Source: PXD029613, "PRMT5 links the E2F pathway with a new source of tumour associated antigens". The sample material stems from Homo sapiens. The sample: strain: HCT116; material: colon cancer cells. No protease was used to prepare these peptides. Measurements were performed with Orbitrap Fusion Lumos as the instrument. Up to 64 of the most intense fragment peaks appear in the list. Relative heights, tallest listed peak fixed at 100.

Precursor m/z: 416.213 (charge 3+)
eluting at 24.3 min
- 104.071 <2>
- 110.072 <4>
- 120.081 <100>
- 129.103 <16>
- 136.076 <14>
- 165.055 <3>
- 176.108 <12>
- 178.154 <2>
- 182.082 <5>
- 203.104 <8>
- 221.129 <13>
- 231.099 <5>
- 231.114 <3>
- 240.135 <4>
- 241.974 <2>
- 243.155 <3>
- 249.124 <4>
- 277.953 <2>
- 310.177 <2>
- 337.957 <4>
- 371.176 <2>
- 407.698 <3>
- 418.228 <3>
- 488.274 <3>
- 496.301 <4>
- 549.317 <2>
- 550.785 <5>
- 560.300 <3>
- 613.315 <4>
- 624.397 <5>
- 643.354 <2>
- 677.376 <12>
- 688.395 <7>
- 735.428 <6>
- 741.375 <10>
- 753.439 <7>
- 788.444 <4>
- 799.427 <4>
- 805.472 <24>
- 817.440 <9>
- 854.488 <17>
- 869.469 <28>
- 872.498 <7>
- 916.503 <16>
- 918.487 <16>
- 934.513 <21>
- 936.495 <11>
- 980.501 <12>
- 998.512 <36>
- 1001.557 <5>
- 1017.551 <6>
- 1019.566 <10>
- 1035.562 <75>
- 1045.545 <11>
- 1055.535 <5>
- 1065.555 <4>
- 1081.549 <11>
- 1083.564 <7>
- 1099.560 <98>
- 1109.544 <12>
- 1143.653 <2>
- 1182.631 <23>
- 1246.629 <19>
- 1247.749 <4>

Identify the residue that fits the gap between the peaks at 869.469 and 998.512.
Measured gap 129.043 versus residue mass 129.043: a match to glutamate (E).

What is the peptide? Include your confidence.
{"FTEKQRM(ox)KY": "almost certain, 99%"}

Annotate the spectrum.
182.082  y_1 +Y
310.177  y_2 +K
613.315  y_4 +RM(ox)
741.375  y_5 +Q
869.469  y_6 +K
998.512  y_7 +E
1099.560  y_8 +T
249.124  b_2 +FT
1065.555  b_8
549.317  y_4-CH4SO
677.376  y_5-CH4SO
805.472  y_6-CH4SO
934.513  y_7-CH4SO
980.501  y_7-H2O
1035.562  y_8-CH4SO
1081.549  y_8-H2O
231.114  b_2-H2O
1001.557  b_8-CH4SO
221.129  a_2
1246.629  precursor
203.104  int. TE-CO
231.099  int. TE
560.300  int. KQRM(ox)
120.081  immonium F
136.076  immonium Y

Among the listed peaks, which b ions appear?
b2 and b8.

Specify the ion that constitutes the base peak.
m/z 120.081 corresponds to immonium F, i.e. the immonium ion of phenylalanine.

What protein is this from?
Ankyrin repeat domain-containing protein 18A (ANKRD18A, Q8IVF6), residues 927 to 935.

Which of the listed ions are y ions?
y1, y2, y4, y5, y6, y7 and y8.